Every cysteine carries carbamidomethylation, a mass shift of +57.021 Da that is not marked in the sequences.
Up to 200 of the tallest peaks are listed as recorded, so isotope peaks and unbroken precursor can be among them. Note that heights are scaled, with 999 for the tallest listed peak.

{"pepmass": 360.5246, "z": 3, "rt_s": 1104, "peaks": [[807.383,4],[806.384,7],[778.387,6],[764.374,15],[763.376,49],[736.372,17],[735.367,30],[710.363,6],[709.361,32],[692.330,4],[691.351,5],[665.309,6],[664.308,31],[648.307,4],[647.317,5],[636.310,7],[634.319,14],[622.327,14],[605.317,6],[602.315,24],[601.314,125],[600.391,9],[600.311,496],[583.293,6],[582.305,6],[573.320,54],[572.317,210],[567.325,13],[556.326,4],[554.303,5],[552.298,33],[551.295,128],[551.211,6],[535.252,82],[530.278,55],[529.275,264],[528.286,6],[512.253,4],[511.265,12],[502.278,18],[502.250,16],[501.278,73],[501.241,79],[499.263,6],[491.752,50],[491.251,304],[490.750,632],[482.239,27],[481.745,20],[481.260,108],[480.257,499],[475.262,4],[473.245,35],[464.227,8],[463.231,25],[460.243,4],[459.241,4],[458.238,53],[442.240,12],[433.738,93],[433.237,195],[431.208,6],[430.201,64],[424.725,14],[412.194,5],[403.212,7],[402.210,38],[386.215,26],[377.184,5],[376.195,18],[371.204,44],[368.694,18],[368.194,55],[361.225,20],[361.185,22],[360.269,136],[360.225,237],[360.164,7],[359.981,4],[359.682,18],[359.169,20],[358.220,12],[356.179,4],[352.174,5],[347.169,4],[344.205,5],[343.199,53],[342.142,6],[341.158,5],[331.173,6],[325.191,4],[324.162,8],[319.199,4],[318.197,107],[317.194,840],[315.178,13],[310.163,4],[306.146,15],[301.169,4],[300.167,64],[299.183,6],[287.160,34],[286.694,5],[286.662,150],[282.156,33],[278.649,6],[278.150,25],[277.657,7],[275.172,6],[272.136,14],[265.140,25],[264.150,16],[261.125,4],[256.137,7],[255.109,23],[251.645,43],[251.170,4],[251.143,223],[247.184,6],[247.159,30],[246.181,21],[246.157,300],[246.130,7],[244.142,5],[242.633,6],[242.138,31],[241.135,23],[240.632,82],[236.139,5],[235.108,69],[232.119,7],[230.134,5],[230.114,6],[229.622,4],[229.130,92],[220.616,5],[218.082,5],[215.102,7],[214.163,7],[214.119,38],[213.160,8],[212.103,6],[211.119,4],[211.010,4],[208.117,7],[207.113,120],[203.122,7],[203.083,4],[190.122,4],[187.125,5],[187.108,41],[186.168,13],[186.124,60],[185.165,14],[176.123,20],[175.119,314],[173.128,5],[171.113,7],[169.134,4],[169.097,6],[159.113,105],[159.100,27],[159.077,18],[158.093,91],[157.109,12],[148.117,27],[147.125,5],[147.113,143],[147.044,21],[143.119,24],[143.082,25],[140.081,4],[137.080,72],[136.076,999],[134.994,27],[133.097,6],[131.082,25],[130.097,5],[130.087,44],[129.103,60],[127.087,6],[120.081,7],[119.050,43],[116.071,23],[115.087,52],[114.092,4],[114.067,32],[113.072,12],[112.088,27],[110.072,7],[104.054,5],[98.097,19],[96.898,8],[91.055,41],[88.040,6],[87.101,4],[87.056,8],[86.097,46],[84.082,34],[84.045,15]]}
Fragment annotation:
175.12  y1
246.16  y2
317.19  y3
159.10  y3 2+
480.26  y4
240.63  y4 2+
551.30  y5
622.33  y6
709.36  y7
433.24  y8 2+
490.75  y9 2+
215.10  b2
371.20  b3
458.24  b4
229.62  b4 2+
529.28  b5
265.14  b5 2+
600.31  b6
763.38  b7
157.11  y1-H2O
158.09  y1-NH3
229.13  y2-NH3
299.18  y3-H2O
300.17  y3-NH3
463.23  y4-NH3
232.12  y4-NH3 2+
691.35  y7-H2O
424.73  y8-NH3 2+
481.75  y9-H2O 2+
482.24  y9-NH3 2+
220.62  b4-H2O 2+
511.27  b5-H2O
256.14  b5-H2O 2+
582.31  b6-H2O
187.11  a2
501.28  a5
572.32  a6
115.09  internal AA-CO
131.08  internal SA-CO
143.08  internal AA
159.08  internal SA
207.11  internal AY-CO
212.10  internal SAA-H2O
230.11  internal SAA
235.11  internal AY
244.14  internal RS
272.14  internal DR
306.15  internal AAY
315.18  internal RSA
341.16  internal DRS-H2O
359.17  internal DRS
377.18  internal AAYA
386.22  internal RSAA
88.04  D immonium
112.09  R-NH3 immonium
136.08  Y immonium
137.08  Y immonium 13C
176.12  y1 13C
208.12  internal AY-CO 13C
230.13  y2-NH3 13C
241.14  y4 2+ 13C
247.16  y2 13C
301.17  y3-NH3 13C
318.20  y3 13C
319.20  y3 13C2
433.74  y8 2+ 13C
459.24  b4 13C
481.26  y4 13C
491.25  y9 2+ 13C
491.75  y9 2+ 13C2
502.28  a5 13C
530.28  b5 13C
552.30  y5 13C
573.32  a6 13C
601.31  b6 13C
602.32  b6 13C2
710.36  y7 13C
764.37  b7 13C
Best match: VDRSAAYAAR 0.99
Modifications: none; Chemical formula: C45H74N16O15; Theoretical neutral mass: 1078.5520 Da; Precursor mass error: +0.0 ppm; Matched intensity: 72%; Backbone bonds with an ion: 9 of 9; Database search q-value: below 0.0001; Precursor neutral mass: 1078.552 Da

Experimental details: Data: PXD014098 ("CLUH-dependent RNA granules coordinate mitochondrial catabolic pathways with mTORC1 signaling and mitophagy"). Species: Mus musculus. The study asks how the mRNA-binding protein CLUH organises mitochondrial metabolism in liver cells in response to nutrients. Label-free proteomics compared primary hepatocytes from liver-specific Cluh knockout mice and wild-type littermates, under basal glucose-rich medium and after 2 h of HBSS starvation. Conditions of this sample: material: primary hepatocytes; genotype: liver-specific Cluh knockout. Cleaved with trypsin. For these measurements the instrument was Q Exactive and fragmentation was done by HCD.